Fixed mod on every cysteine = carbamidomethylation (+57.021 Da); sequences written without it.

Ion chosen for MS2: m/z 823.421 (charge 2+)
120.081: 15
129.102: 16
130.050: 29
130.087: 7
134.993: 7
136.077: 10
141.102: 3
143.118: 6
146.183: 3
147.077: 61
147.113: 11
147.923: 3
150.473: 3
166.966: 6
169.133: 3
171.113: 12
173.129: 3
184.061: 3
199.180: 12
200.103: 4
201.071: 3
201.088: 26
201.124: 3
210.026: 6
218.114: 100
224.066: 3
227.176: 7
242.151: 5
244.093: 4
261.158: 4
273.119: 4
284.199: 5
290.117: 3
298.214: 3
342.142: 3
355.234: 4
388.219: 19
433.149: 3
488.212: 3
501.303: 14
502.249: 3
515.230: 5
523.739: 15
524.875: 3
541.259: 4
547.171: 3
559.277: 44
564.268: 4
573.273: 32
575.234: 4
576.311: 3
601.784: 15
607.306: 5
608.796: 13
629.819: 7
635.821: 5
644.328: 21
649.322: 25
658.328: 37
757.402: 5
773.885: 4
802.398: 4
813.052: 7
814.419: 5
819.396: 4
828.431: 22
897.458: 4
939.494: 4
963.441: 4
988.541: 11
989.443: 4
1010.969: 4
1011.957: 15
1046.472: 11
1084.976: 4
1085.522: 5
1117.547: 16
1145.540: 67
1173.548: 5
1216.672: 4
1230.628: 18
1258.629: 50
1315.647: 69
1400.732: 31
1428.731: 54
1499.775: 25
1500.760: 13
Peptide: no confident match
Observed mass: 1644.827 Da

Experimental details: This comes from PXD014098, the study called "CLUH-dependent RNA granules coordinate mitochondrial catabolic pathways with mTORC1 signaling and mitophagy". Species: Mus musculus. The proteins were cleaved with trypsin. Instrument used: Q Exactive. Fragmentation used: HCD.